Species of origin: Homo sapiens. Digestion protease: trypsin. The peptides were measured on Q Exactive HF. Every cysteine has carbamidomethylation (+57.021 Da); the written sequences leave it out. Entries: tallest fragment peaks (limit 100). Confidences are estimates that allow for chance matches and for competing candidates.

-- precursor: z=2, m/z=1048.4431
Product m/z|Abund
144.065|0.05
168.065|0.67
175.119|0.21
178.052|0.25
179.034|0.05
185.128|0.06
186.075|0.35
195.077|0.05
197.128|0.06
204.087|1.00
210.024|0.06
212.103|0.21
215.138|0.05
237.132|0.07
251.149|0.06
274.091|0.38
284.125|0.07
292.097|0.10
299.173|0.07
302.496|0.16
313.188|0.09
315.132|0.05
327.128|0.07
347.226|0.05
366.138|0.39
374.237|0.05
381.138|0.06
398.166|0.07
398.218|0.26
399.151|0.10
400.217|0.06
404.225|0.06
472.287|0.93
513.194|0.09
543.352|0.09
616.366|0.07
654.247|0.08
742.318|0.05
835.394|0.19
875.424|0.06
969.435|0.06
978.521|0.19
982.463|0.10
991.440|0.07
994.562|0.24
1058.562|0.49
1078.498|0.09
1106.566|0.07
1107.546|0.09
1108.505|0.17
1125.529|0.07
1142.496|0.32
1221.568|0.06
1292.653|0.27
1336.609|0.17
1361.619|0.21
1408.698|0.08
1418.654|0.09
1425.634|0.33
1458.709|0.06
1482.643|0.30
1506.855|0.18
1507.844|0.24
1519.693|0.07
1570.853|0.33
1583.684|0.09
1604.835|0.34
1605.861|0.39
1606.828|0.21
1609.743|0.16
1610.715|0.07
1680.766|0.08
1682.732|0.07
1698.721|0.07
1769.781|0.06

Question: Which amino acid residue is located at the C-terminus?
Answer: R (arginine).

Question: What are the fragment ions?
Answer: y4 472.287 | y11 1425.634 | y9 1142.496 | y12 1482.643 | y1 175.119 | y11-CH4SO 1361.619 | b2 212.103 | y7 835.394 | y8 982.463 | int(PDAD) 399.151 | y9-CH4SO 1078.498 | y12-CH4SO 1418.654 | b5 513.194 | y13 1583.684 | y14 1698.721 | b4 398.166 | int(PDA) 284.125 | y13-CH4SO 1519.693 | b3 327.128 | b4-NH3 381.138 | b2-NH3 195.077

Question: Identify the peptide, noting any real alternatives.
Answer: NPDADTGPWCFTM[+15.9949]DPSIR
Est. probability: 99%

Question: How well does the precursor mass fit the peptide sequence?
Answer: Computed m/z 1048.4460, giving -2.8 ppm error.

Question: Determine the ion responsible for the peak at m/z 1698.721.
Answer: Identity of m/z 1698.721: y14 - the last 14 residues (DTGPWCFTMDPSIR), charge 1+.